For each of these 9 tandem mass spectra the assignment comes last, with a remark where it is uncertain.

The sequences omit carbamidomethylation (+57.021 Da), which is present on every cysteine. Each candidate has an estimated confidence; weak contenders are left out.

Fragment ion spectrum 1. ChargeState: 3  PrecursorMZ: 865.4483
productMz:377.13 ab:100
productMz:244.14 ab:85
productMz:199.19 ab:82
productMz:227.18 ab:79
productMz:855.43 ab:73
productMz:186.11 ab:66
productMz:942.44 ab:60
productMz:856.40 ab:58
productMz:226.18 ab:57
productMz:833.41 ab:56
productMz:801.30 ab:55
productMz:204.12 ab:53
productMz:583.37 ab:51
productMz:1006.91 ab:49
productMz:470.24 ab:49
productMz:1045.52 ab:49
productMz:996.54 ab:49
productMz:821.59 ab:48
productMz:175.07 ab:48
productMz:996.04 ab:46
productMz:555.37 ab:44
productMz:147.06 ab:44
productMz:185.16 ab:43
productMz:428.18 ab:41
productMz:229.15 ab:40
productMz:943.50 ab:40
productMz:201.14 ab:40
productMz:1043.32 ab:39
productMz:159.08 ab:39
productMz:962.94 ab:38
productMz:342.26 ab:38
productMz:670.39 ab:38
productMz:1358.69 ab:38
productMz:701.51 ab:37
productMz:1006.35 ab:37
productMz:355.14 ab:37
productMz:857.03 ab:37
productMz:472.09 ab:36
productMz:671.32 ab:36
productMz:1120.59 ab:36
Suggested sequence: IIDKISPEKLVEWTSPGHMEER (secure, 99%)
Elemental formula: C115H184N30O36S
Calculated mass: 2593.3210 Da
Share of listed intensity explained: 40%
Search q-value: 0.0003
Observed mass: 2593.323 Da
Stretches of unproven order: P7-V11, E12-W13, P16-E21
Marked peaks: y1+ = 175.07, y7+ = 855.43, y7++ = 428.18, y8+ = 942.44, y9+ = 1043.32, y11+ = 1358.69, y16++ = 962.94, y17++ = 1006.35, b2+ = 227.18, b3+ = 342.26, b4+ = 470.24, b5+ = 583.37, b6+ = 670.39, a2+ = 199.19, immonium W = 159.08, y8+ isotope = 943.50

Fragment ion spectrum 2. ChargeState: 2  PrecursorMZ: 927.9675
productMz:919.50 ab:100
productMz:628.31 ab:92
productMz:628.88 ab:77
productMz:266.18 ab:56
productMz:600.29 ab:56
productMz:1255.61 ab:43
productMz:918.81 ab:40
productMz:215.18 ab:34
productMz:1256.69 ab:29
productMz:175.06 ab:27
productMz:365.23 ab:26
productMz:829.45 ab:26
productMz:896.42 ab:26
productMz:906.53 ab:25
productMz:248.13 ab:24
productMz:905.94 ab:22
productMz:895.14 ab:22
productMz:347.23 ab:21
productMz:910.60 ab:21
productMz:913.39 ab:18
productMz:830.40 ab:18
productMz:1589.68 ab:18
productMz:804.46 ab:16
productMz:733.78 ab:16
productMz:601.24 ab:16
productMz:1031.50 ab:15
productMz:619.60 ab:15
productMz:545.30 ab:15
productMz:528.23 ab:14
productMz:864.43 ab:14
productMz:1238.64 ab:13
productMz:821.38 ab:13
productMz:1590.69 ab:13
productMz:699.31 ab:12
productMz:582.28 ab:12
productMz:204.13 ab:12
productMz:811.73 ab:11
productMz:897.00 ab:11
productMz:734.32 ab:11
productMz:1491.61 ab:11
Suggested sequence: SGGSRSFSTASAITPSVSR (uncertain, 60%)
Observed mass: 1853.920 Da
Marked peaks: y1+ = 175.06, y5+ = 545.30, y5-NH3+ = 528.23, y6-H2O+ = 628.31, parent-H2O++ = 918.81

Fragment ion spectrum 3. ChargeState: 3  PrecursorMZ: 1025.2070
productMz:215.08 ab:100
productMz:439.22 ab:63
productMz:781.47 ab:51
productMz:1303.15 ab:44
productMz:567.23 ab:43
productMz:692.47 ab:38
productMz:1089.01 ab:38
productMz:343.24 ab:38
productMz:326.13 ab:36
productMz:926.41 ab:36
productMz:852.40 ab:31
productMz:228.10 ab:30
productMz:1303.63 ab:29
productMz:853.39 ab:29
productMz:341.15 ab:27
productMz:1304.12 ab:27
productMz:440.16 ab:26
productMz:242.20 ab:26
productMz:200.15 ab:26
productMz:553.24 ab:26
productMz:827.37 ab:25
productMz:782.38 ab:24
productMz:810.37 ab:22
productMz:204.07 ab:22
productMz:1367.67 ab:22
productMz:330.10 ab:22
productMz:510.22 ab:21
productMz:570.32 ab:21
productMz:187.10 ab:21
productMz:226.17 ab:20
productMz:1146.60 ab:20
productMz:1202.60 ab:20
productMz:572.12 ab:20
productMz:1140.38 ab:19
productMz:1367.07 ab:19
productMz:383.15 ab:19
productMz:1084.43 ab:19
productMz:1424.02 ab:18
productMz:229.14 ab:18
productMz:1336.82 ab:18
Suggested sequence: NLLQGSGLDLGAIYQRVEGFASQPEAALR (uncertain, 60%)
Observed mass: 3072.599 Da
Marked peaks: y11+ = 1146.60, y20++ = 1089.01, y22++ = 1202.60, y25++ = 1303.15, y26++ = 1367.67, y27++ = 1424.02, b2+ = 228.10, b3+ = 341.15, b12++ = 570.32, a2+ = 200.15

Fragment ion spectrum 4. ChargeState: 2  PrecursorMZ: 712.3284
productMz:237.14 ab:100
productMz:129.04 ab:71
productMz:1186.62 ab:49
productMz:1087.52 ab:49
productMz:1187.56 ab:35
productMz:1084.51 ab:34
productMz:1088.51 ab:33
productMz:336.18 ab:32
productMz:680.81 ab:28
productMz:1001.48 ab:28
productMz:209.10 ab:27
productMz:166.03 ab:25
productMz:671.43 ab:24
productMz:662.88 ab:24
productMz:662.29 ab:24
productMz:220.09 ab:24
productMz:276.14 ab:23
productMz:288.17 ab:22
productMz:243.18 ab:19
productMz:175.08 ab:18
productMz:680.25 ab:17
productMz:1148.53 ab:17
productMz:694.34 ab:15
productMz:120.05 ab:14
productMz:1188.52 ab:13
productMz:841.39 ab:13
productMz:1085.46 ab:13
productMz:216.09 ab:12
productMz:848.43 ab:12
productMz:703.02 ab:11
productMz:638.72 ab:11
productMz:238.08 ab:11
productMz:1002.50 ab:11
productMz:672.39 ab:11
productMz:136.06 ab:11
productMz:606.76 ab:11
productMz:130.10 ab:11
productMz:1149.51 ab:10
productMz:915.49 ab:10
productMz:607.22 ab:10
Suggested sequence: FKM[Oxidation]CFNYEIR (probable, 90%)
Elemental formula: C64H94N16O17S2
Calculated mass: 1422.6424 Da
Share of listed intensity explained: 19%
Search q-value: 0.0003
Observed mass: 1422.642 Da
Stretches of unproven order: N6-E8
Marked peaks: y1+ = 175.08, y2+ = 288.17, y5+ = 694.34, y6+ = 841.39, y7+ = 1001.48, y8+ = 1148.53, y9++ = 638.72, b2+ = 276.14, immonium Y = 136.06, y7+ isotope = 1002.50, y8+ isotope = 1149.51

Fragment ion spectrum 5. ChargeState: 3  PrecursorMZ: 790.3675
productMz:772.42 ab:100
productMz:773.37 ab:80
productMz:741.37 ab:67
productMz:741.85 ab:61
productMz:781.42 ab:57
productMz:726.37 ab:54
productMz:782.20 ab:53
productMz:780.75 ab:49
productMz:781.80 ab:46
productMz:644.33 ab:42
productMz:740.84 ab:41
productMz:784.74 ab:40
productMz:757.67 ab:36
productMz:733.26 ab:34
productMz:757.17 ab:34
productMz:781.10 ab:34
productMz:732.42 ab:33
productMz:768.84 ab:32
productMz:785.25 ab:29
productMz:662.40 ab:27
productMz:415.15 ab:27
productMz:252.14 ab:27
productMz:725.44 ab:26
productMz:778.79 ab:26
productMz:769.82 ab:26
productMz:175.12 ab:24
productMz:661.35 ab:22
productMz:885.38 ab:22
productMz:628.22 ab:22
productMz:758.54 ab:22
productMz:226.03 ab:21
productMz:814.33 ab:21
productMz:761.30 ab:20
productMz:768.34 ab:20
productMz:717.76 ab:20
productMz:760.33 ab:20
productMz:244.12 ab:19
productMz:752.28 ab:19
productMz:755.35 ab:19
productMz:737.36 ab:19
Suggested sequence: QSGTRHTQTSSGGQAASSHEQAR (probable, 90%)
Elemental formula: C91H149N37O38
Calculated mass: 2368.0864 Da
Share of listed intensity explained: 17%
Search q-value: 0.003
Observed mass: 2368.081 Da
Stretches of unproven order: Q1-T7, T9-A15, S17-H19, E20-A22
Marked peaks: y1+ = 175.12, y4++ = 252.14, y7+ = 814.33, y8+ = 885.38, y15++ = 737.36, b7+ = 768.34, b16++ = 778.79, b22+++ = 732.42, parent-H2O+++ = 784.74

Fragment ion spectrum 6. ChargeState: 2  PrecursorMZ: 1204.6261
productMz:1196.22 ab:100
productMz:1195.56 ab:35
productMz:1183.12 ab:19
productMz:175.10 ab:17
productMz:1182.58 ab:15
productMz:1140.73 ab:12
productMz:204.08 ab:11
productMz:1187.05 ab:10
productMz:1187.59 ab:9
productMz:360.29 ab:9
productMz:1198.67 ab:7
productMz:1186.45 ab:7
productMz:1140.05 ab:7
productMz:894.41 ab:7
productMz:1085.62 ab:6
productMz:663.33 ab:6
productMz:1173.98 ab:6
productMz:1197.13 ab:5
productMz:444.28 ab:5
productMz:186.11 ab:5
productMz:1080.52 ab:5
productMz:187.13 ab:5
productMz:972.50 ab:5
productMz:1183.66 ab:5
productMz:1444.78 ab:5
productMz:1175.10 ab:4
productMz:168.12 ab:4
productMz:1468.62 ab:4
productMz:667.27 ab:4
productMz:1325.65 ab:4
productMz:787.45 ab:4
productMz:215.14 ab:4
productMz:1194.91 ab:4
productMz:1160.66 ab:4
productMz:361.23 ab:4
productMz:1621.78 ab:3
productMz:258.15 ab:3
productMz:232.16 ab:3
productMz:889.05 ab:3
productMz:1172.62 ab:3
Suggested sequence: EVSTNTAMIQTSKTEITELRR (probable, 90%)
Elemental formula: C99H174N30O37S
Calculated mass: 2407.2377 Da
Share of listed intensity explained: 22%
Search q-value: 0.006
Observed mass: 2407.238 Da
Stretches of unproven order: V2-T6, A7-Q10, T11-E15, I16-E18, L19-R20
Marked peaks: y1+ = 175.10, y3+ = 444.28, y6+ = 787.45, y11++ = 667.27, y15++ = 889.05, y20++ = 1140.05, b15+ = 1621.78, y12-NH3+ = 1444.78, parent-H2O++ = 1195.56

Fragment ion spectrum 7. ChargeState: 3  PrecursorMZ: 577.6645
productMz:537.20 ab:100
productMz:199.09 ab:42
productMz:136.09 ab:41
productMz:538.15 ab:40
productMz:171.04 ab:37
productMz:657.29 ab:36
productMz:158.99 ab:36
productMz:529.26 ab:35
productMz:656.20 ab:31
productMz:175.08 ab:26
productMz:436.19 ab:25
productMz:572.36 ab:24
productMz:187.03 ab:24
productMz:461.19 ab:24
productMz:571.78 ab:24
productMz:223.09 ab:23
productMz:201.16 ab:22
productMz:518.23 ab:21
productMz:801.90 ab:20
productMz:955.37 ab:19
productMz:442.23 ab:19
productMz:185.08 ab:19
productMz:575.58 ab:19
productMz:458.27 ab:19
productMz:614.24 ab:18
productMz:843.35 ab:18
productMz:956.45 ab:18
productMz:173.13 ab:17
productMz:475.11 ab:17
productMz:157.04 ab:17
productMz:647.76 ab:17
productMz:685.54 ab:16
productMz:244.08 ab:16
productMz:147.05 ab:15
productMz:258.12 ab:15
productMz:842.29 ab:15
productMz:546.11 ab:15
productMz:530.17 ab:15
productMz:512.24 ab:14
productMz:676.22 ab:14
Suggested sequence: KFDQLLAEEKAAVLR (probable, 90%)
Elemental formula: C78H131N21O23
Calculated mass: 1729.9727 Da
Share of listed intensity explained: 24%
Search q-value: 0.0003
Observed mass: 1729.972 Da
Stretches of unproven order: F2-E9, A11-L14
Marked peaks: y1+ = 175.08, y5+ = 529.26, y6+ = 657.29, y14++ = 801.90, y1-H2O+ = 157.04, y5-NH3+ = 512.24, b2-H2O+ = 258.12, b5-H2O+ = 614.24, y4+ or y8++ = 458.27, parent-H2O+++ = 571.78, y5+ isotope = 530.17

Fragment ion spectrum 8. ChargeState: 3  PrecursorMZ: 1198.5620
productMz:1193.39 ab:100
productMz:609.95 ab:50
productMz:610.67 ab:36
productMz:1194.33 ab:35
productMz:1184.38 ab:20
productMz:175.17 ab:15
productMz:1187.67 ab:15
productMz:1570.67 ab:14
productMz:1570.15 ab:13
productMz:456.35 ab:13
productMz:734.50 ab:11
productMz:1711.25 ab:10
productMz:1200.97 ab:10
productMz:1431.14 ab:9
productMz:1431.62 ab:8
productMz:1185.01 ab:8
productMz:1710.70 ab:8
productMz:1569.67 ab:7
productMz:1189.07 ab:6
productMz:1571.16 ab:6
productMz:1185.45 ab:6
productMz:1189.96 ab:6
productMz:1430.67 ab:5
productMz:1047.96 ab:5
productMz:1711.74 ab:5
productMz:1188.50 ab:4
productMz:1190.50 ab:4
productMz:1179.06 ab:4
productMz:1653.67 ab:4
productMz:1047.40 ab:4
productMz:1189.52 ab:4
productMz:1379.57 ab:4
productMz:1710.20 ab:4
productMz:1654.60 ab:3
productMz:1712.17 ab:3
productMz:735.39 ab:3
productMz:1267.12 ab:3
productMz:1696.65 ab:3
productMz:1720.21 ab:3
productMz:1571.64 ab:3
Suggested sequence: GQNRPGVQTQGQATGSAWVSSYDRQAESQSQER (uncertain, 60%)
Observed mass: 3592.664 Da
Marked peaks: y1+ = 175.17, y6+ = 734.50, y10++ = 609.95, y25++ = 1379.57, y29++ = 1570.15, b4+ = 456.35, b27++ = 1431.14, b32++ = 1710.70, y14-NH3+ = 1653.67, y6+ isotope = 735.39, y14-NH3+ isotope = 1654.60

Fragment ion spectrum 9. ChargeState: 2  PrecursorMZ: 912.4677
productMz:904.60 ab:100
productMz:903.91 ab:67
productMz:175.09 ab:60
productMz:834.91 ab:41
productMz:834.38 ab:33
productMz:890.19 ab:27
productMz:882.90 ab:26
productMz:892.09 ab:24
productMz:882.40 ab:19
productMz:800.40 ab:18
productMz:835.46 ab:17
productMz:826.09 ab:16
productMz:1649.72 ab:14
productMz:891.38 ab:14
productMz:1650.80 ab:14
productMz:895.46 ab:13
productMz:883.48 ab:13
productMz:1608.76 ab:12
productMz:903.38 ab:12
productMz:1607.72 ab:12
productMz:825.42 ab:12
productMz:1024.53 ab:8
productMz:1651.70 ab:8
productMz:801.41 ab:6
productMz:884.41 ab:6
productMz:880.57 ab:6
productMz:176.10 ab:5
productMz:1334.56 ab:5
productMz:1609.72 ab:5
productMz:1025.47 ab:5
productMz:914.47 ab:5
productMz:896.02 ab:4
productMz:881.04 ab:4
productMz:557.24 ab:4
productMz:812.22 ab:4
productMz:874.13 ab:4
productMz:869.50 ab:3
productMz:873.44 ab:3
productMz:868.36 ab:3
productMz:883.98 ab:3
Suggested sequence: SNAQRQDIAFAYQRR (probable, 90%)
Elemental formula: C77H122N28O24
Calculated mass: 1822.9187 Da
Share of listed intensity explained: 34%
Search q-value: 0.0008
Observed mass: 1822.921 Da
Stretches of unproven order: S1-N2, A3-R5, Q6-D7, I8-R14
Marked peaks: y1+ = 175.09, y8+ = 1024.53, y13++ = 812.22, b5+ = 557.24, b7+ = 800.40, b14+ = 1649.72, b14++ = 825.42, b8-H2O+ = 895.46, parent-H2O++ = 903.91, b7+ isotope = 801.41, y8+ isotope = 1025.47, b14+ isotope = 1650.80

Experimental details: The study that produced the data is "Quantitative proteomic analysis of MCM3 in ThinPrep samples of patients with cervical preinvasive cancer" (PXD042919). Origin (species): Homo sapiens. Pilot clinical proteomics study testing whether proteins measured in residual ThinPrep cervical cytology samples (notably MCM3 and EVPL) can discriminate women with no lesion (NILM), ASC-US and low-grade lesion or worse (≥LSIL). These runs are the label-free DDA shotgun analyses of individual patient ThinPrep samples, measured in monthly batches on two Orbitrap instruments; targeted PRM was used for quantification. Proteins were cut into peptides with trypsin. Fragment m/z values are accurate only to about 0.5.